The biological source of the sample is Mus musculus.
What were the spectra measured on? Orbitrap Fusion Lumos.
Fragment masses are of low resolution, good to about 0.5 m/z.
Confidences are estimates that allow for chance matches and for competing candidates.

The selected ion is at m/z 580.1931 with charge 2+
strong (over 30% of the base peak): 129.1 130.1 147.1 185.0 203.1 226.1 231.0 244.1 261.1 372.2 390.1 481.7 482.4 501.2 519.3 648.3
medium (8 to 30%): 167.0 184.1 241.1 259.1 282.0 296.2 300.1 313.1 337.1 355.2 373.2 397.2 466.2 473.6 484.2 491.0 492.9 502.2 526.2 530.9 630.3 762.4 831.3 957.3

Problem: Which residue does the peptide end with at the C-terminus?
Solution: Lysine (K).

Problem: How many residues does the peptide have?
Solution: It has 9 residues.

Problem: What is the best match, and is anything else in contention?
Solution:
1) DDS[+79.9663]NEEENK	99%

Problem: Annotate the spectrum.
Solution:
129.1 → y1-H2O+
261.1 → y2+
372.2 → y3-H2O+
519.3 → y4+
147.1 → y1+
244.1 → y2-NH3+
390.1 → y3+
231.0 → b2+
203.1 → a2+
648.3 → y5+
300.1 → b3-H3PO4+
831.3 → y7-H3PO4+
630.3 → y5-H2O+
762.4 → y6+

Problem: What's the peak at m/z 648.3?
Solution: The ion observed at m/z 648.3 is y5+. It represents the last 5 residues (EEENK), charge 1+.

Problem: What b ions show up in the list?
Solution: b2.